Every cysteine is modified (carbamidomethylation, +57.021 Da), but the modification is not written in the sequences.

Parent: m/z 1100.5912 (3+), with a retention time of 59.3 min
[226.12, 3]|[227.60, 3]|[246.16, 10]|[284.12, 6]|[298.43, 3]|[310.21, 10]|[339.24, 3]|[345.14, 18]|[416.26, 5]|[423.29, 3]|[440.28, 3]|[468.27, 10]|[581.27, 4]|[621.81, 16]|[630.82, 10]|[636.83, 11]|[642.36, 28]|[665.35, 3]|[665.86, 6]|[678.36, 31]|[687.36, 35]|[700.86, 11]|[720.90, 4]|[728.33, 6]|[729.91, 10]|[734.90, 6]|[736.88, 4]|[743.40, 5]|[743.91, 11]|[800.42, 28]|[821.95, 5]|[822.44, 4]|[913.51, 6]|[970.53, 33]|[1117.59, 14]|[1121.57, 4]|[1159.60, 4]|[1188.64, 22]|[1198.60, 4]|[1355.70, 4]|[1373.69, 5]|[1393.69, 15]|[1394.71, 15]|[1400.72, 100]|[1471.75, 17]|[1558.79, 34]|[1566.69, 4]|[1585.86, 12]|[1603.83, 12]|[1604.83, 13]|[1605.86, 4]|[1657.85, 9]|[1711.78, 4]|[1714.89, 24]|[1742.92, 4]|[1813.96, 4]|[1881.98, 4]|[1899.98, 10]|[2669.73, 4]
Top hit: LPVIIHQGGNGADTLVGVSAPDAFGLGTPELGAR
Reliability: very likely, 90%
PTMs: none; Bonds covered: 19 of 33; Order not shown by the fragments: L1-V3, I5-D13, P21-D22, P29-E30, L31-G32, A33-R34
Peak identities: 246.16 is y2, 284.12 is int(APD), 310.21 is b3, 345.14 is int(GADT), 416.26 is y4, 423.29 is b4, 636.83 is b13^2+, 642.36 is y6, 678.36 is b14-H2O^2+, 687.36 is b14^2+, 700.86 is y14^2+, 734.90 is b15-H2O^2+, 743.40 is y7, 743.91 is b15^2+, 800.42 is y8, 821.95 is b17^2+, 913.51 is y9, 970.53 is y10, 1117.59 is y11, 1188.64 is y12, 1355.70 is b14-H2O, 1373.69 is y29-H2O^2+, 1400.72 is y14, 1471.75 is y15, 1558.79 is y16, 1585.86 is b16, 1657.85 is y17, 1714.89 is y18, 1813.96 is y19

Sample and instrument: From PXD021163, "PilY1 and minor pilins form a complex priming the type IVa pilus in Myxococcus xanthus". Organism: Myxococcus xanthus DK 1622. Sample conditions: strain: DK1622 derivative. Digested with trypsin. These spectra were measured on Q Exactive.